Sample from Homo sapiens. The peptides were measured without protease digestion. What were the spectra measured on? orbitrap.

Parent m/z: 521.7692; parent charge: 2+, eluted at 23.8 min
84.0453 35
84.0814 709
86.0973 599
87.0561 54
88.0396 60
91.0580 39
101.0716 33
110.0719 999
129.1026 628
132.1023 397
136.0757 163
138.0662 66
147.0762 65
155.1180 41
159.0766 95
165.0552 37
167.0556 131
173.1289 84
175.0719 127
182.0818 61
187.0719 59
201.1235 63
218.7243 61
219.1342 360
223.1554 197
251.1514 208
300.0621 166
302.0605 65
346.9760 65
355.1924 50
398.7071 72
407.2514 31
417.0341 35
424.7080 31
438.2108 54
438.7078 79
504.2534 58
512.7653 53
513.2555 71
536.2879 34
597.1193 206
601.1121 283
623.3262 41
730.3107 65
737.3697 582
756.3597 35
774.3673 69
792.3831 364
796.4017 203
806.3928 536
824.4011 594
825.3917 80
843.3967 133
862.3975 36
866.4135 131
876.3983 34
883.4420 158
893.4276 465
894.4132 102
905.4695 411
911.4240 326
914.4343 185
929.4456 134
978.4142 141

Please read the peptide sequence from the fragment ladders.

The precursor has m/z 521.7692 and charge 2+, which gives a neutral mass of 1041.524 Da.

y ions in order from the C-terminus, measured from water plus a proton (19.018):
y1 132.1023: +113.0845 = L/I
y2 219.1342: +87.0319 = S
y? 792.3831: +573.2489 = an unassigned stretch
y? 905.4695: +113.0864 = L/I
MH+ - last y ion: 137.06 = H

b ladder as read from the N-terminus, with a proton (1.007) as the base:
b2 251.1514: +250.1441 = possibly H + L/I (order not shown)
b3 407.2514: +156.1000 = R
b5 623.3262: +216.0748 = possibly C + L/I, or D + T, or E + S (order not shown)
b6 737.3697: +114.0435 = N
b7 824.4011: +87.0314 = S
Spacing between the final b ion and MH+ minus water: 200.12 = possibly L/I + S, or T + V (order not shown)

So far the sequence reads HLR<216.0748>NSSL, with masses in place of the unread parts. L stands for leucine or isoleucine, which have the same mass.

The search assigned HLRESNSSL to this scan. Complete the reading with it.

216.0748 = ES (calculated 216.075)
The peptide's calculated mass is 1041.520 Da.

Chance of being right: 99%
Fragment matches:
  84.0453 immonium E-H2O
  86.0973 immonium L/I
  87.0561 immonium N
  110.0719 immonium H
  132.1023 y1
  147.0762 int(SS-CO)
  175.0719 int(SS)
  201.1235 y2-H2O
  219.1342 y2
  223.1554 a2
  251.1514 b2
  407.2514 b3
  512.7653 p-H2O²⁺
  513.2555 p-NH3²⁺
  623.3262 b5
  737.3697 b6
  774.3673 y7-H2O
  792.3831 y7
  796.4017 a7
  806.3928 b7-H2O
  824.4011 b7
  893.4276 b8-H2O
  894.4132 b8-NH3
  905.4695 y8